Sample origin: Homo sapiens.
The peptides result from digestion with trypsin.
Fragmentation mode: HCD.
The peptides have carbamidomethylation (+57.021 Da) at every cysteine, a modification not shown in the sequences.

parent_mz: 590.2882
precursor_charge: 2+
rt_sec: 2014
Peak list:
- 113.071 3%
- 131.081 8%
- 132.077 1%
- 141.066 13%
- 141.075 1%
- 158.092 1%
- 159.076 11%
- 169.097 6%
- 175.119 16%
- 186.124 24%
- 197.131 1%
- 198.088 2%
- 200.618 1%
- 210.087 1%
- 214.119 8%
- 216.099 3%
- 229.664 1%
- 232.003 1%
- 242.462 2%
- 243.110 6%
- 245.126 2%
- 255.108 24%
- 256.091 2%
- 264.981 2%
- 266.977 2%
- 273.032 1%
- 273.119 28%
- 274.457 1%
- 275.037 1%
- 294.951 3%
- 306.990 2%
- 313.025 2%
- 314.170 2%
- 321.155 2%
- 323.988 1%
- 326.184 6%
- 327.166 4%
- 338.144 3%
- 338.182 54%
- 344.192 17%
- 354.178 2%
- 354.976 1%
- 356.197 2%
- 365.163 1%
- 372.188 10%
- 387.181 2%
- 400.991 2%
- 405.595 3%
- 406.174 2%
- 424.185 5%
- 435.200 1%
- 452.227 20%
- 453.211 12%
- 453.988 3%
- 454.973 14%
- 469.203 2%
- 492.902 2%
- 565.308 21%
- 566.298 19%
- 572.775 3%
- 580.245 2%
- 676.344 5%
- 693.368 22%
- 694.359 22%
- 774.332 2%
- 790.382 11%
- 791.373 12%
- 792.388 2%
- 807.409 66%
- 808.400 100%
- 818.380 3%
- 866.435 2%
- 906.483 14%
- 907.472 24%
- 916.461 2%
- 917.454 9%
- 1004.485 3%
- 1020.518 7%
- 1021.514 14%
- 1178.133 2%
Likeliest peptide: GTNVN(deam)QLNYR [0.70]; GTNVNQ(deam)LNYR [0.15]; GTNVNQLN(deam)YR [0.10]
Same sequence; the site is what is uncertain.
Organism: Homo sapiens
Measured neutral mass: 1178.562 Da
Fragment matches under the best match: y1 (175.119), y2 (338.182), y3 (452.227), y4 (565.308), y5 (693.368), y6 (808.400), y7 (907.472), y8 (1021.514), b2 (159.076), b3 (273.119), b4 (372.188), y1-NH3 (158.092), y2-NH3 (321.155), y3-NH3 (435.200), y5-NH3 (676.344), y6-NH3 (791.373), y8-NH3 (1004.485), b2-H2O (141.066), b3-H2O (255.108), b3-NH3 (256.091), b4-H2O (354.178), b5-H2O (469.203), a2 (131.081), a3 (245.126), a4 (344.192), int. NV-CO (186.124), int. TN-H2O (198.088), int. NV (214.119), int. TN (216.099)